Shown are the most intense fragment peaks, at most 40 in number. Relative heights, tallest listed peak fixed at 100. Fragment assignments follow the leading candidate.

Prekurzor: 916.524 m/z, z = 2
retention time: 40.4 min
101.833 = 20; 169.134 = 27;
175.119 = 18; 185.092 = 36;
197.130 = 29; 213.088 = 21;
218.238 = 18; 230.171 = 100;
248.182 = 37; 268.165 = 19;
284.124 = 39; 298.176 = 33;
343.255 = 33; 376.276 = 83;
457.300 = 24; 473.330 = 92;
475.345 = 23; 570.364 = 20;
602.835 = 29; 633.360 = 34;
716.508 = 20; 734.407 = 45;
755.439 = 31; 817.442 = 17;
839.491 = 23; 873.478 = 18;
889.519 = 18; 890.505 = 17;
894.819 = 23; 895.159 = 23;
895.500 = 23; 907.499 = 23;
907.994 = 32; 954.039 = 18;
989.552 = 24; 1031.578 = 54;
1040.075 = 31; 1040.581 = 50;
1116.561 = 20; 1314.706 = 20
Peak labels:
- y1, 376.276
- y2, 475.345
- b1, 343.255
- b5, 873.478
- b7, 1116.561
- tag ion, 230.171
Candidate peptides:
- [+229.1629]-LC[+57.0215]LQEQDAAVVK[+229.1629] [very likely, 90%]
Formula: C74[13C]8H140N18[15N]2O24S
Calculated mass: 1831.0279 Da
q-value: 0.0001

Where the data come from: The sample is from Rattus norvegicus. Sample details: material: adenohypophysis; multiplexed conditions: negative control and GnRH (gonadorelin) treated. The protease used was trypsin. The instrument was Q Exactive HF, and the fragmentation method was HCD.